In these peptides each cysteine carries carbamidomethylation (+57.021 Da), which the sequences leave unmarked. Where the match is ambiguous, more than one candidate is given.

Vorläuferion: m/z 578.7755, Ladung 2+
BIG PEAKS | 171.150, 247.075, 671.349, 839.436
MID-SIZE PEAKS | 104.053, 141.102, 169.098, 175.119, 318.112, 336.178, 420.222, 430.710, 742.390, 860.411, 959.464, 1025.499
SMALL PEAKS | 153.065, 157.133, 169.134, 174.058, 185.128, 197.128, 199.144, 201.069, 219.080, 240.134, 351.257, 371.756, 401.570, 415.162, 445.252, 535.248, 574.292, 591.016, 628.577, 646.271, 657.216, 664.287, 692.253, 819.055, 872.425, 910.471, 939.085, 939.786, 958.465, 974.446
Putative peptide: MDAPAPENGVR
Match probability: 99%
PTMs: none
Elemental formula: C47H77N15O17S
Explained intensity: 65%
Protein: Laminin subunit alpha-1 (LAMA1, P25391)
Position in protein: 1272-1282
Protein's organism: Homo sapiens
Order not fixed by the main ion series: N8-V10
Interpreted peaks:
imm(M): 104.05
AP-CO internal: 141.10
AP internal: 169.10
y1: 175.12
a2: 219.08
APA internal: 240.13
b2: 247.08
b3: 318.11
y6^2: 336.18
b4: 415.16
y8^2: 420.22
y4: 445.25
y5: 574.29
y6: 671.35
y7: 742.39
y8: 839.44
y9: 910.47
y10: 1025.50

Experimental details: Species sampled: Homo sapiens. Conditions of this sample: material: cultured cells; method: SILAC triplex (light, medium, heavy), Q Exactive HCD DDA; mixed cell types: embryonic stem cells, embryonic stem cell-derived MSC, bone marrow-derived MSC; extract: chromatin-bound protein fraction; fraction: 1. MS/MS fragmentation: HCD.